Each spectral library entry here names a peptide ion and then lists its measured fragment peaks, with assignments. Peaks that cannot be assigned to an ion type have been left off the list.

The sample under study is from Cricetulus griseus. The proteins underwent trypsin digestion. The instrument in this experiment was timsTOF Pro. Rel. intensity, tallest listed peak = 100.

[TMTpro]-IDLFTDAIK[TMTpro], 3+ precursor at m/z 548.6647
> mz 120.0810 intensity 100 immonium F
> mz 305.2120 intensity 4 whole tag
> mz 418.3010 intensity 5 b1+
> mz 451.3210 intensity 16 y1+
> mz 533.3240 intensity 47 b2+
> mz 564.4010 intensity 9 y2+
> mz 618.4110 intensity 5 a3+
> mz 635.4450 intensity 3 y3+
> mz 646.4080 intensity 28 b3+
> mz 750.4550 intensity 2 y4+
> mz 765.4840 intensity 4 a4+
> mz 793.4730 intensity 6 b4+
> mz 876.5050 intensity 1 b5-H2O+
> mz 1009.5530 intensity 2 b6+
Est. probability: 99%